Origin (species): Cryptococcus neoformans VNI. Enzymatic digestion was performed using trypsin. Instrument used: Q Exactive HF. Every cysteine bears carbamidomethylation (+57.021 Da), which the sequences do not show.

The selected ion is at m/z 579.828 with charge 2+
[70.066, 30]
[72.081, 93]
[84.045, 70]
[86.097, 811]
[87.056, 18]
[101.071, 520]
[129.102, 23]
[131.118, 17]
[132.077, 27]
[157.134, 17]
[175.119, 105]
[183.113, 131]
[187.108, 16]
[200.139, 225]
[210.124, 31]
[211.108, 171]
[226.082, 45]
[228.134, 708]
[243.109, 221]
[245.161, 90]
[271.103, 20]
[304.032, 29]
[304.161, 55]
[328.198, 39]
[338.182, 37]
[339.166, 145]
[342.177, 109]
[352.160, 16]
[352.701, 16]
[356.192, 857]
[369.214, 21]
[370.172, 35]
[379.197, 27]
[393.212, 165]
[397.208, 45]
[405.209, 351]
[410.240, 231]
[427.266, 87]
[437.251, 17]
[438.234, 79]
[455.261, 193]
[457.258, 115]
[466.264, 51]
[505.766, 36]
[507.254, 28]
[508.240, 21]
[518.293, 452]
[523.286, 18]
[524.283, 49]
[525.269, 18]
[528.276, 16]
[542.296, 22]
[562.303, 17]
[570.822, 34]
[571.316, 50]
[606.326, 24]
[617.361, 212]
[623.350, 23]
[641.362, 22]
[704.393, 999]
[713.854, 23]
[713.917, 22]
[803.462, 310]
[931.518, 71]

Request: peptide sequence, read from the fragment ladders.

Precursor: m/z 579.828; charge: 2+; neutral mass: 1157.641 Da.

y ions, from the C-terminus, starting at water plus a proton (19.018):
y1 175.119: +156.101 = R
y2 304.161: +129.042 = E
y3 405.209: +101.048 = T
y4 518.293: +113.084 = L/I
y5 617.361: +99.068 = V
y6 704.393: +87.032 = S
y7 803.462: +99.069 = V
y8 931.518: +128.056 = Q
Gap between the last y ion and the whole peptide (MH+): 227.13 = perhaps A + R, or L/I + N, or Q + V (order unknown)

b ions read from the N-terminal end; the starting point is a proton (1.007):
b2 228.134: +227.127 = perhaps A + R, or L/I + N, or Q + V (order unknown)
b3 356.192: +128.058 = Q
b4 455.261: +99.069 = V
b5 542.296: +87.035 = S
b6 641.362: +99.066 = V

So far the sequence reads [227.127]QVSVLTER, with masses in place of the unread parts. Any L could be I.

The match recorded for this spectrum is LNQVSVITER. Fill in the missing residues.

227.127 = LN (calculated 227.127)
The peptide's calculated mass is 1157.640 Da.

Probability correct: 0.99
Labelled peaks:
mz,ion
72.081,imm V
84.045,imm E-H2O
86.097,imm L/I
87.056,imm N
101.071,imm Q
175.119,y1+
187.108,internal VS
200.139,a2+
210.124,b2-H2O+
211.108,b2-NH3+
228.134,b2+
243.109,internal NQ
304.161,y2+
328.198,a3+
338.182,b3-H2O+
339.166,b3-NH3+
342.177,internal NQV
352.701,y6++
356.192,b3+
405.209,y3+
427.266,a4+
437.251,b4-H2O+
438.234,b4-NH3+
455.261,b4+
457.258,y8-H2O++
466.264,y8++
518.293,y4+
523.286,y9++
524.283,b5-H2O+
525.269,b5-NH3+
542.296,b5+
570.822,precursor-H2O++
571.316,precursor-NH3++
617.361,y5+
623.350,b6-H2O+
641.362,b6+
704.393,y6+
803.462,y7+
931.518,y8+